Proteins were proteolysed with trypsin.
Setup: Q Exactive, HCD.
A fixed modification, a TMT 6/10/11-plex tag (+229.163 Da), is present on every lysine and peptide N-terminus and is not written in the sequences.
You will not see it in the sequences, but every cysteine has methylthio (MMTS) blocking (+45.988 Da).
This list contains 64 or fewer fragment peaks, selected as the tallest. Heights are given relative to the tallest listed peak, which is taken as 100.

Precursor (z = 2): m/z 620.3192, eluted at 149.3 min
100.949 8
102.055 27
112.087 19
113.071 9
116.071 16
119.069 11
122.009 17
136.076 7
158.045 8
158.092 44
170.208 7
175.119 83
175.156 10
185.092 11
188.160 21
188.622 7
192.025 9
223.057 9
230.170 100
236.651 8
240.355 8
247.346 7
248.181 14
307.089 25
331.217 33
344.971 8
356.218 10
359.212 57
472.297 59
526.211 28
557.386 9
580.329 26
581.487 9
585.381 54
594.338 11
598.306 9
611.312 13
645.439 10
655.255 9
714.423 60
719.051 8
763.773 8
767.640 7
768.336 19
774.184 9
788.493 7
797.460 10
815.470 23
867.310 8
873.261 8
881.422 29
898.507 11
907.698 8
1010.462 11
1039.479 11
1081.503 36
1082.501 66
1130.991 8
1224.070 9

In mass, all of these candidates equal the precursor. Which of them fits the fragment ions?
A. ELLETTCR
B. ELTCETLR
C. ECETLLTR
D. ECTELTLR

A, that is, ELLETTCR. The matched b and y ions number 10 for A, 5 for B, 3 for C and 3 for D.

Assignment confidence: secure, 99%
Marked peaks: 230.170 intact tag; 175.119 y(1); 714.423 b(4); 472.297 b(2); 359.212 b(1); 585.381 b(3); 158.092 y(1)-NH3; 331.217 a(1); 881.422 y(7); 526.211 y(4); 102.055 immonium E; 307.089 y(2)-NH3; 815.470 b(5); 768.336 y(6); 112.087 immonium R-NH3; 611.312 p-H2O++; 898.507 b(6)-H2O; 797.460 b(5)-H2O; 356.218 int(LLE); 655.255 y(5); 557.386 a(3)